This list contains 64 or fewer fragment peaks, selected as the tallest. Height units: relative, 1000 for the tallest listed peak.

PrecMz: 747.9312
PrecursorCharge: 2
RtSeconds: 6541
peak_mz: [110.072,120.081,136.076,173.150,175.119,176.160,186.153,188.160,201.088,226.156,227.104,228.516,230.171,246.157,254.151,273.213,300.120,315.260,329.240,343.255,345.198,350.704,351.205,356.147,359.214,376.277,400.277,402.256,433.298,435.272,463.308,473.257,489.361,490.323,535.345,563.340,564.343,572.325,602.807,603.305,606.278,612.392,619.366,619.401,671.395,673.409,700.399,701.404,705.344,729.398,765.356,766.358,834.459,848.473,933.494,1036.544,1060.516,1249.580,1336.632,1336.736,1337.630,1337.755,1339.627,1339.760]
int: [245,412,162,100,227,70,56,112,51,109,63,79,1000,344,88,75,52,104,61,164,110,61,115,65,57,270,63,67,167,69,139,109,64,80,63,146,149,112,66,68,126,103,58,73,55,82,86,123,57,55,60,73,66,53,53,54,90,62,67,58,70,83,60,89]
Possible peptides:
1. (tmt)-LFEQEGVSK(tmt), probability 0.99
Modified residues: a TMT 6/10/11-plex tag on the N-terminus and a TMT 6/10/11-plex tag on K9; Molecular formula: C62[13C]8H113N13[15N]2O20; Calculated monoisotopic mass: 1493.8495 Da; Cleavages seen: 7 of 8; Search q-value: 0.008; Taxon: Saccharomyces cerevisiae; Order not fixed by the main ion series: Q4-E5
Labelled peaks:
376.28	y1+
463.31	y2+
619.40	y4+
343.26	b1+
490.32	b2+
619.37	b3+
933.49	b6+
315.26	a1+
120.08	imm(F)
230.17	tag ion

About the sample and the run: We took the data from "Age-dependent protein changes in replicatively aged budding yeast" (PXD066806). Sampled organism(s): Saccharomyces cerevisiae. The study asks which nuclear proteins change in abundance in the earliest stages of replicative aging in budding yeast. Nuclei from young daughter cells (about 0-2 generations) and moderately aged mother cells (about 6-7 generations) from mini-chemostat aging devices were compared by TMT proteomics, with 5 biological replicates per group multiplexed together. Protease: trypsin. The experiment used Q Exactive as its mass spectrometer.